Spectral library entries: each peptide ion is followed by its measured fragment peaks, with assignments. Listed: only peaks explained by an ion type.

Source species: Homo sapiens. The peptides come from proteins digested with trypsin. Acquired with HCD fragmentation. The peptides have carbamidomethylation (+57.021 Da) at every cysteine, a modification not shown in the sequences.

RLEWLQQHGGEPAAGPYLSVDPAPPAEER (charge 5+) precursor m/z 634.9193
* 1334.657 ... 41 b11
* 1091.573 ... 44 b8
* 1037.023 ... 43 b19-H2O^2+
* 954.514 ... 64 b7
* 946.467 ... 161 b17^2+ 13C
* 945.965 ... 115 b17^2+
* 866.437 ... 119 y8
* 826.453 ... 43 b6
* 816.409 ... 387 b15^2+ 13C
* 815.907 ... 347 b15^2+
* 787.397 ... 135 b14^2+
* 751.878 ... 221 b13^2+
* 742.875 ... 38 b13-H2O^2+
* 716.360 ... 62 b12^2+
* 698.345 ... 633 y6
* 675.334 ... 87 internal PYLSVD
* 667.833 ... 304 b11^2+
* 601.294 ... 703 y5
* 504.241 ... 120 y4
* 395.193 ... 43 internal PPAE
* 349.677 ... 1000 y6^2+
* 304.161 ... 168 y2
* 302.132 ... 59 internal SVD
* 301.150 ... 207 y5^2+
* 284.124 ... 66 internal GEP
* 266.114 ... 36 internal GEP-H2O
* 261.123 ... 56 internal PY
* 233.128 ... 137 internal PY-CO
* 213.087 ... 41 internal DP
* 187.107 ... 50 internal SV
* 185.092 ... 41 internal DP-CO
* 175.119 ... 86 y1
* 169.097 ... 84 internal PA
* 159.113 ... 75 internal SV-CO
* 141.102 ... 83 internal PA-CO
* 136.076 ... 40 immonium Y
Conf.: 0.99

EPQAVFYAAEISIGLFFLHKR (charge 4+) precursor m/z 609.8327
* 1217.714 ... 295 y10
* 1130.683 ... 149 y9
* 1017.598 ... 1000 y8
* 977.471 ... 143 b9
* 960.583 ... 165 y7
* 906.434 ... 299 b8
* 847.492 ... 719 y6
* 835.398 ... 359 b7
* 801.461 ... 321 y14^2+
* 765.942 ... 541 y13^2+
* 730.423 ... 448 y12^2+
* 721.419 ... 192 y12-H2O^2+
* 700.424 ... 516 y5
* 672.334 ... 517 b6
* 665.903 ... 736 y11^2+
* 654.323 ... 346 b6-H2O
* 565.845 ... 479 y9^2+
* 553.357 ... 323 y4
* 525.266 ... 254 b5
* 509.304 ... 835 y8^2+
* 507.256 ... 800 b5-H2O
* 440.272 ... 363 y3
* 424.250 ... 223 y6^2+
* 408.187 ... 800 b4-H2O
* 396.223 ... 170 internal PQAV
* 337.150 ... 820 b3-H2O
* 303.214 ... 164 y2
* 297.155 ... 164 internal PQA
* 272.124 ... 142 internal AAE
* 258.144 ... 190 internal SIG
* 201.123 ... 183 internal IS
* 201.087 ... 322 internal AE
* 175.119 ... 281 y1
* 173.128 ... 387 internal IS-CO
* 136.076 ... 897 immonium Y
* 120.081 ... 406 immonium F
Conf.: 0.99

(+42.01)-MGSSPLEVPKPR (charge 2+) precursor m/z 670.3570
* 1166.655 ... 167 y11
* 1109.635 ... 46 y10
* 1022.601 ... 206 y9
* 935.569 ... 1000 y8
* 918.548 ... 23 y8-NH3
* 838.514 ... 146 y7
* 725.432 ... 319 y6
* 661.352 ... 47 precursor-H2O^2+
* 596.389 ... 365 y5
* 583.830 ... 92 y11^2+
* 511.805 ... 139 y9^2+
* 502.797 ... 43 y9-H2O^2+
* 497.320 ... 737 y4
* 484.186 ... 46 b5-H2O
* 468.288 ... 565 y8^2+
* 439.257 ... 78 internal PLEV
* 427.217 ... 41 internal SPLE
* 405.143 ... 39 b4
* 387.133 ... 256 b4-H2O
* 340.188 ... 280 internal PLE
* 318.113 ... 107 b3
* 300.102 ... 279 b3-H2O
* 290.117 ... 81 a3
* 272.172 ... 157 y2
* 255.145 ... 41 y2-NH3
* 231.080 ... 174 b2
* 226.155 ... 53 internal PK
* 211.145 ... 100 internal PL
* 183.149 ... 114 internal PL-CO
* 174.058 ... 250 b1
* 146.064 ... 108 a1
Conf.: 0.99